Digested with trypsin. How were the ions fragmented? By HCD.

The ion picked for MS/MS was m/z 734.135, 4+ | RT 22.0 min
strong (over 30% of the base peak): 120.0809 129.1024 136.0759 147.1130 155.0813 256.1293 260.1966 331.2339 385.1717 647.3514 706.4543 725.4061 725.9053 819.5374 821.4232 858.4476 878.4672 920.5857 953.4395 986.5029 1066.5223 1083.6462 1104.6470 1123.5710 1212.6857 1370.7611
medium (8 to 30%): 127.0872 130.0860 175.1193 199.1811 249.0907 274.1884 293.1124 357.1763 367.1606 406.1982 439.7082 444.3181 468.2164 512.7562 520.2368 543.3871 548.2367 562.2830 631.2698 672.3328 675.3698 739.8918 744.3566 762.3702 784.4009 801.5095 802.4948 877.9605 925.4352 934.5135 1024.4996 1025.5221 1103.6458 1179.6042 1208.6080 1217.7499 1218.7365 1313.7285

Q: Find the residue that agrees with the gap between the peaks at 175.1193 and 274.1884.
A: Gap of 99.0691 observed, consistent with residue mass 99.0684 for valine (V).

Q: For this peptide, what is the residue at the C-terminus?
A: The residue is arginine (R).

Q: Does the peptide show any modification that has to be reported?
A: No modifications to list.

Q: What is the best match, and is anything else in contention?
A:
- KFDEFQTGILIYELLHQPNPFEVR	very high

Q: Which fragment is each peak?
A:
ion	m/z
Imm-F	120.0809
Imm-Y	136.0759
y1	175.1193
y2	274.1884
int. IYE	406.1982
b7-H2O²⁺	439.7082
b8-H2O²⁺	468.2164
b4	520.2368
y9²⁺	562.2830
y5	647.3514
y11²⁺	675.3698
y12²⁺	739.8918
y13²⁺	821.4232
y7	858.4476
y14²⁺	877.9605
y14²⁺ isotope	878.4672
y15²⁺	934.5135
b8	953.4395
y8	986.5029
b9	1066.5223
y9	1123.5710
b10	1179.6042

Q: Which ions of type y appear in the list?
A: y1, y2, y5, y7, y8, y9, y11, y12, y13, y14 and y15.

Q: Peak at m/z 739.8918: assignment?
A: The signal at m/z 739.8918 corresponds to y12²⁺, namely the last 12 residues (ELLHQPNPFEVR), charge 2+.